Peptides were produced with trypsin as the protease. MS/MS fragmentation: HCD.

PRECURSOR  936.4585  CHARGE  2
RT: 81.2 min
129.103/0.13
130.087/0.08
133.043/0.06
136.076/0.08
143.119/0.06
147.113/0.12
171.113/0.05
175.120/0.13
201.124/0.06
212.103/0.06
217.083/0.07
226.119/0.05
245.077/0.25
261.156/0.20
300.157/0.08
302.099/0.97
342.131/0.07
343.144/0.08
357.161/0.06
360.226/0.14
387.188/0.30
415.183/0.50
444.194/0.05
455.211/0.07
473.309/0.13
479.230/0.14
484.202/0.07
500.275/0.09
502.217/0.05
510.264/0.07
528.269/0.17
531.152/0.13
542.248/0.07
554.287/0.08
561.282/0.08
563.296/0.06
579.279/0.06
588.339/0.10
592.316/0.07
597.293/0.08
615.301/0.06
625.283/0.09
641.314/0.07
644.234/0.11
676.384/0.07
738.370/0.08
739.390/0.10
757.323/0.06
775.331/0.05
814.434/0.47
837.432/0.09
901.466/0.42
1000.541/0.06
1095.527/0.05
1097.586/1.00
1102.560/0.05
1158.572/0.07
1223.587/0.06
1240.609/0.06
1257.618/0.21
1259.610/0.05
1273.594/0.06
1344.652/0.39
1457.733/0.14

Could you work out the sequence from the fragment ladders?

With m/z 936.4585 and charge 2+, the precursor has a neutral mass of 1870.902 Da.

y ions, from the C-terminus, starting at water plus a proton (19.018):
y1 147.113: +128.095 = K
y2 261.156: +114.043 = N
y3 360.226: +99.070 = V
y4 473.309: +113.083 = L/I
y5 588.339: +115.030 = D
y7 814.434: +226.095 = a gap that could be E + P
y8 901.466: +87.032 = S
y9 1000.541: +99.075 = V
y10 1097.586: +97.045 = P
y11 1257.618: +160.032 = C(+57.02)
y12 1344.652: +87.034 = S
y13 1457.733: +113.081 = L/I
From: last y ion; to: whole peptide (MH+); difference: 414.18 = residues not identified by this step

b series from the N-terminal end, starting value H+ (1.007):
b2 245.077: +244.070 = a gap that could be D + E, or M(+15.99) + P
b3 302.099: +57.022 = G
b4 415.183: +113.084 = L/I
b5 528.269: +113.086 = L/I
b6 615.301: +87.032 = S
b7 775.331: +160.030 = C(+57.02)

From these steps alone: [244.070 Da]GLLSC[Carbamidomethyl]PVS[226.095 Da]DLVNK. Each L may be isoleucine.

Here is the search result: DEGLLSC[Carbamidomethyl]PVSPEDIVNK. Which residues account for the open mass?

244.070 Da is DE, whose residues add up to 244.070.
226.095 Da is PE, whose residues add up to 226.095.
Total: 1870.898 Da calculated, 1870.902 Da from the precursor.

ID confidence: 99%
Labelled peaks:
129.103: y(1)-18
130.087: y(1)-17
133.043: immonium C(cam)
143.119: internal GL-28
147.113: y(1)
171.113: internal GL
201.124: internal LS
217.083: a(2)
245.077: b(2)
261.156: y(2)
300.157: internal EGL
302.099: b(3)
342.131: internal PED
357.161: internal C[Carbamidomethyl]PV
360.226: y(3)
387.188: a(4)
415.183: b(4)
444.194: internal SC[Carbamidomethyl]PV
455.211: internal PEDI
473.309: y(4)
500.275: a(5)
528.269: b(5)
554.287: internal PEDIV
588.339: y(5)
597.293: b(6)-18
615.301: b(6)
625.283: internal PVSPED
757.323: b(7)-18
775.331: b(7)
814.434: y(7)
901.466: y(8)
1000.541: y(9)
1097.586: y(10)
1257.618: y(11)
1344.652: y(12)
1457.733: y(13)